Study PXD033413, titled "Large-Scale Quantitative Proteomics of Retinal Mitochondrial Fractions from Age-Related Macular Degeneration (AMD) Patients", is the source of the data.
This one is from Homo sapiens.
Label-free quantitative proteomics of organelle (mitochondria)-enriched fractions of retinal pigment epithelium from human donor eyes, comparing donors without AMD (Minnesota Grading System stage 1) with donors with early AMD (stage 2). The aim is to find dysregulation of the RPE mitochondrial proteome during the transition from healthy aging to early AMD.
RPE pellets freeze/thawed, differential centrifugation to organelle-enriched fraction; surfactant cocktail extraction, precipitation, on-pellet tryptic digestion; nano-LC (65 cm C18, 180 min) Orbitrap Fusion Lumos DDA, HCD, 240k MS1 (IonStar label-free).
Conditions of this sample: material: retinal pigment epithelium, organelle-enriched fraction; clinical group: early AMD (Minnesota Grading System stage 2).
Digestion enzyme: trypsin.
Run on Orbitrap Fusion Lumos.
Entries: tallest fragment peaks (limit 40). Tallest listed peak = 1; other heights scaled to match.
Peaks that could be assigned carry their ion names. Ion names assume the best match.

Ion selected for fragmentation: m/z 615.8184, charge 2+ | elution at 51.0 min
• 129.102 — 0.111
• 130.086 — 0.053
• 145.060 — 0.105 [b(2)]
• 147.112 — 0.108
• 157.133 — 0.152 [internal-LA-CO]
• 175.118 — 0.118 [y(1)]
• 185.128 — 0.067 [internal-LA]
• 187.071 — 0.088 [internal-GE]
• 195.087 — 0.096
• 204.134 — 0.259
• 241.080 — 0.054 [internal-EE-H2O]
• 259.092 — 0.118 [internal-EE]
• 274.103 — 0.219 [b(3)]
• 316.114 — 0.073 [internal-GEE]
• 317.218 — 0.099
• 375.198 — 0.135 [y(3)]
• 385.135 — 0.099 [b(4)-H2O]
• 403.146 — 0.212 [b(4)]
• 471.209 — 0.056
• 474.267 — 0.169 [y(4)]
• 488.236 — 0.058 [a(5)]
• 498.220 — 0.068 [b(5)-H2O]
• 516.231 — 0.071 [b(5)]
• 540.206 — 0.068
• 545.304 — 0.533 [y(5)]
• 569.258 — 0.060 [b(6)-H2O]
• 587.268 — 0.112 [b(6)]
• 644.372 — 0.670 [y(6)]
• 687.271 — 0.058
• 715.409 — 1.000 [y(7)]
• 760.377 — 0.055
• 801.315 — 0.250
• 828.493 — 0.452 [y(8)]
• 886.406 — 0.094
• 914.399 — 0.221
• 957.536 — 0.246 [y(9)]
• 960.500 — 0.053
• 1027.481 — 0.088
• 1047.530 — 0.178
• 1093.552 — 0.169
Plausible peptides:
  SGEELAVAVAER, 99%
Modifications: none | Formula: C51H87N15O20 | Precursor error: -2.4 ppm | Matched intensity: 71% | Backbone bonds with an ion: 9 of 11 | Protein: Retinaldehyde-binding protein 1 (RLBP1, P12271) | Organism: Homo sapiens